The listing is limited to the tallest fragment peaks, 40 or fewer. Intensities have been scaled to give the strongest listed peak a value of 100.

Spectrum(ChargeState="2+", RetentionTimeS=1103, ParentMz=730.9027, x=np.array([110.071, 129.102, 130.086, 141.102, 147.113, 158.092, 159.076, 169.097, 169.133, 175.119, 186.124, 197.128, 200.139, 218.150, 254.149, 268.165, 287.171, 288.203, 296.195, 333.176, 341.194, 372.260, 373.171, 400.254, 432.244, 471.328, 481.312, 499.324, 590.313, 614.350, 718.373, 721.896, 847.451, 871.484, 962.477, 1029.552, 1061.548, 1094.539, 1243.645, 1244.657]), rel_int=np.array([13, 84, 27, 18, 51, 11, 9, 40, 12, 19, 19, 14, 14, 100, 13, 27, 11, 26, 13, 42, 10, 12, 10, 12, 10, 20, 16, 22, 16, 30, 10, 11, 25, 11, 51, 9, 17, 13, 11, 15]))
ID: KGTLVN(+0.98)GTVSAVDAK
Reliability: 99%
Runners-up: -
Chemical formula: C62H109N17O23
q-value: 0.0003
Protein: 30S ribosomal protein S1 (rpsA, B6EIY0)
Protein positions: 450-464
Taxon: Aliivibrio salmonicida
Observed mass: 1459.791 Da
Fragment ions: 147.113 -> y1, 218.150 -> y2, 333.176 -> y3, 432.244 -> y4, 590.313 -> y6, 847.451 -> y9, 962.477 -> y10, 1061.548 -> y11, 186.124 -> b2, 287.171 -> b3, 400.254 -> b4, 499.324 -> b5, 614.350 -> b6, 871.484 -> b9, 1029.552 -> b11, 1243.645 -> b13, 129.102 -> y1-H2O, 130.086 -> y1-NH3, 200.139 -> y2-H2O, 169.097 -> b2-NH3, 481.312 -> b5-H2O, 372.260 -> a4, 471.328 -> a5, 721.896 -> prec-H2O 2+, 159.076 -> internal-GT, 373.171 -> internal-VN(+0.98)GT, 1244.657 -> b13 isotope

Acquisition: Sample species: Aliivibrio salmonicida LFI1238. Sample details: strain: LFI1238; medium: minimal medium with 1% beta-chitin as sole carbon source; time: mid-exponential phase. Digestion of the proteins employed trypsin. The mass spectrometer used was Q Exactive, with HCD as the fragmentation method.